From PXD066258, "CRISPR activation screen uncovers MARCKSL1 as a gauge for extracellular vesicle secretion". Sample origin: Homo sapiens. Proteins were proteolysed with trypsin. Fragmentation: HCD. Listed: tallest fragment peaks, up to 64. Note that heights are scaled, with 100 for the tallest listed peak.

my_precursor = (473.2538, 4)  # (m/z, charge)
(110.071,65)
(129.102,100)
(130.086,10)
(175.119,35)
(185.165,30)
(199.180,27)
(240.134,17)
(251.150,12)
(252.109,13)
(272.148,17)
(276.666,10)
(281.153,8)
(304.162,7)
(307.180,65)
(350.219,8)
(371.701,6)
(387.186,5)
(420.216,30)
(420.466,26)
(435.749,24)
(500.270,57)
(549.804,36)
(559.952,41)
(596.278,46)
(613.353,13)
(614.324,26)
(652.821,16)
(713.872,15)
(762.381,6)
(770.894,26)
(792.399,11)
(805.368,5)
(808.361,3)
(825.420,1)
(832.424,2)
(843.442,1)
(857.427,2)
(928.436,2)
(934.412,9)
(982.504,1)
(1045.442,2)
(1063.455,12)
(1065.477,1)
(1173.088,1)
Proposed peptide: VLHNAQEVEKEPGQRR [99%]
Mods: none
Theoretical neutral mass: 1888.9868 Da
Cleavages seen: 10 of 15
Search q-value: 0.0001
Taxon: Homo sapiens
Order not shown by the fragments: V1-L2, A5-Q6, P12-R15
Ion assignments:
y1	175.119
y5	613.353
y5^2	307.180
y6^2	371.701
y7^2	435.749
y8^2	500.270
y9^2	549.804
y10^2	614.324
y12^2	713.872
y13^2	770.894
y14^3	559.952
y14^4	420.216
b3	350.219
b7	792.399
y8-17	982.504
y13-17^2	762.381
a2	185.165
int LH	251.150
int HN	252.109
int EKE	387.186
imm H	110.071
y14^4 iso1	420.466